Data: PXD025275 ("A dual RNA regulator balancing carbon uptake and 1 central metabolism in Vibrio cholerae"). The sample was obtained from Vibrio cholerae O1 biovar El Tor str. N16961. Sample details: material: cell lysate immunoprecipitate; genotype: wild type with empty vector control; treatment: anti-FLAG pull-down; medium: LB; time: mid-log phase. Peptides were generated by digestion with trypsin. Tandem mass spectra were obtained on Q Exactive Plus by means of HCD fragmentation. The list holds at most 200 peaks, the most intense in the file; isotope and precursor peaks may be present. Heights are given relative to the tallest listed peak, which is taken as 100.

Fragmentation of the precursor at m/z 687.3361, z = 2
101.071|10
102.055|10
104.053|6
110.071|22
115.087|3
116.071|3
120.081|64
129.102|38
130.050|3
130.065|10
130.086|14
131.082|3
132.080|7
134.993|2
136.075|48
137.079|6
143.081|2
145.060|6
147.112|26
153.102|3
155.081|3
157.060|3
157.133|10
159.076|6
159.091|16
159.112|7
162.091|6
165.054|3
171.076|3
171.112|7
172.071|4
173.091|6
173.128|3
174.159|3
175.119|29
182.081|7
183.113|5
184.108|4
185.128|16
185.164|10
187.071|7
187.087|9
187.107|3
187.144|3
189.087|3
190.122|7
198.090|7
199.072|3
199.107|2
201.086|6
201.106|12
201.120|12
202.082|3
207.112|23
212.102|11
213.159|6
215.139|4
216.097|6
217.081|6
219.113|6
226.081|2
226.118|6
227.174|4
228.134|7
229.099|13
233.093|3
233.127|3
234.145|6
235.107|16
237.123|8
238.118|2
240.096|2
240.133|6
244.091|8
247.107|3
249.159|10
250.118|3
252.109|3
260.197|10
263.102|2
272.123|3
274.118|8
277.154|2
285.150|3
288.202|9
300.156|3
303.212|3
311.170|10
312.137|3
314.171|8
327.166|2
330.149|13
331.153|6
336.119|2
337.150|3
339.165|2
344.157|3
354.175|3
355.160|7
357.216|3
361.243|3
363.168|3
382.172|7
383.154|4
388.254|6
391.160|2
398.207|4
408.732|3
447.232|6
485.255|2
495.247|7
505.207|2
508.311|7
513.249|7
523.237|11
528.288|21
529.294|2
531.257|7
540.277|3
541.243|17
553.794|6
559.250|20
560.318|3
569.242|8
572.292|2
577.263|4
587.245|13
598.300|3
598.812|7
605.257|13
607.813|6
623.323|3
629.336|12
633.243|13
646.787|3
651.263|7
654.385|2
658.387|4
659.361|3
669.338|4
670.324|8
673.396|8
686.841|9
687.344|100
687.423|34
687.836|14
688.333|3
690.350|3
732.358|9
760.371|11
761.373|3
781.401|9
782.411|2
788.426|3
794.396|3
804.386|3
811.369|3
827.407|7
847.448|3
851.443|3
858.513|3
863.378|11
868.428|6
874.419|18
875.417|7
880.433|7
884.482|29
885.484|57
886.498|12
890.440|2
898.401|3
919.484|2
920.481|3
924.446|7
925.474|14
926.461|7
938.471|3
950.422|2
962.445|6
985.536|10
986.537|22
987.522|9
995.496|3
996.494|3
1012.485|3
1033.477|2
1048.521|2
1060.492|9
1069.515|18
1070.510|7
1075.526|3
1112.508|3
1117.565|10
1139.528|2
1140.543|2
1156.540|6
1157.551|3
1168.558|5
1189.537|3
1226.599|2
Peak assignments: 175.119 y1 +R, 528.288 y4 +PQQ, 629.336 y5 +T, 760.371 y6 +M, 874.419 y7 +N, 1060.492 y8 +W, 1189.537 y9 +E, 185.128 b2 +LA, 314.171 b3 +E, 157.133 a2, 101.071 immonium Q, 102.055 immonium E, 104.053 immonium M, 159.091 immonium W, 529.294 y4+i, 761.373 y6+i, 875.417 y7+i
Plausible peptides:
* LAEWNMTPQQR, probability 0.90
Monoisotopic mass: 1372.6558 Da | Error: +1.4 ppm | Intensity explained: 12% | Measured neutral mass: 1372.658 Da | Order taken from the database: L1-A2, P8-Q10